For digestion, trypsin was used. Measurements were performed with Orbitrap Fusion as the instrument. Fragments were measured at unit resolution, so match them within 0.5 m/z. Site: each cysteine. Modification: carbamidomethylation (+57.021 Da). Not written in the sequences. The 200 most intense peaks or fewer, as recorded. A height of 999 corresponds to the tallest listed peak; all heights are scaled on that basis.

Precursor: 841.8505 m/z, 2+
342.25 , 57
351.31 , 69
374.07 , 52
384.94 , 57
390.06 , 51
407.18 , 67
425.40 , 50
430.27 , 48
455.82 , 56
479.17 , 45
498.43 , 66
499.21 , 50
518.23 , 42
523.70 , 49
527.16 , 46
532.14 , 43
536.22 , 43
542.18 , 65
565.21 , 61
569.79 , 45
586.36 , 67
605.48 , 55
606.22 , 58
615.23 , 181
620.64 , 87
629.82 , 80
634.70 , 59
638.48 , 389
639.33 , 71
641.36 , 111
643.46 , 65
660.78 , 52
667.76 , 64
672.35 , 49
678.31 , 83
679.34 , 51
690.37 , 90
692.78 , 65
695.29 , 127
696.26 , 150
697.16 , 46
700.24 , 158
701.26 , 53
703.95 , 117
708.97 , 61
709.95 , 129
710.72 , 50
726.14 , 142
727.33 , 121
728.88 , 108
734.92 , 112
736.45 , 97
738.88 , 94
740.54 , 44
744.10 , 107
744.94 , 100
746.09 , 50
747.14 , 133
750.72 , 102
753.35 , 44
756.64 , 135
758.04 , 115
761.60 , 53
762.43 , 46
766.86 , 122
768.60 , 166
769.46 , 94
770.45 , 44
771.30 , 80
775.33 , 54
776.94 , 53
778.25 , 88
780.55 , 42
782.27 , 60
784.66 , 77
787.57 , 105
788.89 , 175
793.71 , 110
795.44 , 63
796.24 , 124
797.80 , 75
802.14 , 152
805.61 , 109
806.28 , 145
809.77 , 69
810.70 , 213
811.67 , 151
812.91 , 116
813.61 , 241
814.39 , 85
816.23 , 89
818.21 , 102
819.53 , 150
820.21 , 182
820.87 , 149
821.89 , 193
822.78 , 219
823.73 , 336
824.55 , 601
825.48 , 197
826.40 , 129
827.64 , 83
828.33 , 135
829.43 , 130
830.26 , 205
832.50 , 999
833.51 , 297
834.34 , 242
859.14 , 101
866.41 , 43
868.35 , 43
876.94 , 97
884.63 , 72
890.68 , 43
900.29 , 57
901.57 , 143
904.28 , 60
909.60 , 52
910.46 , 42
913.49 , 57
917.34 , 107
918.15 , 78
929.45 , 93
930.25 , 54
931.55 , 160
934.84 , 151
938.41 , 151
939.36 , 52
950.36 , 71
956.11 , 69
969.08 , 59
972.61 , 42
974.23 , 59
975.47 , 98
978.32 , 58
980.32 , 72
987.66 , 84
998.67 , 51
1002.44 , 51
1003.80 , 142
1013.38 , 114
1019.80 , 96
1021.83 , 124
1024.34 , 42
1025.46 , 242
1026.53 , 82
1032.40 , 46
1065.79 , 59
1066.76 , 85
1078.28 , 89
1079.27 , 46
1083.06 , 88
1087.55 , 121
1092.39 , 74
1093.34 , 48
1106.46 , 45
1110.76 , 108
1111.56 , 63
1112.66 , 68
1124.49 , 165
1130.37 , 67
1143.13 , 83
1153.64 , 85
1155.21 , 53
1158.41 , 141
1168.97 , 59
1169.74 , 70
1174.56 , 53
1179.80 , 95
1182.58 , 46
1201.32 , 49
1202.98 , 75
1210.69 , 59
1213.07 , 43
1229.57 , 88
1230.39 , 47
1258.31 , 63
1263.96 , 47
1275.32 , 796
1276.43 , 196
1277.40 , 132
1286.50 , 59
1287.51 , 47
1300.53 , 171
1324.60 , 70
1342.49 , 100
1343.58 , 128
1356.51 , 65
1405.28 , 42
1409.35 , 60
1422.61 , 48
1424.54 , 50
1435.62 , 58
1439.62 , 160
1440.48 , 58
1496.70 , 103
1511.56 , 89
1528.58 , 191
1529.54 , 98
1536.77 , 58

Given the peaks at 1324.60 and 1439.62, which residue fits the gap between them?
The spacing of 115.02 matches aspartate (D), whose residue mass is 115.03.

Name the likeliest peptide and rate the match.
EFMPTEEEMEADPK (prob. 95%)

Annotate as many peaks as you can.
342.25 = y3-NH3; 430.27 = y4; 606.22 = b5; 638.48 = y11++; 672.35 = y6-H2O; 690.37 = y6; 703.95 = y12++; 819.53 = y7; 832.50 = precursor-H2O++; 975.47 = b8-H2O; 1106.46 = b9-H2O; 1124.49 = b9; 1275.32 = y11; 1276.43 = y11 13C; 1324.60 = b11; 1439.62 = b12; 1440.48 = b12 13C

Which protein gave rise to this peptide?
Glycosyltransferase (KP509_04G090700, A0A8T2UZE7), residues 183 to 196.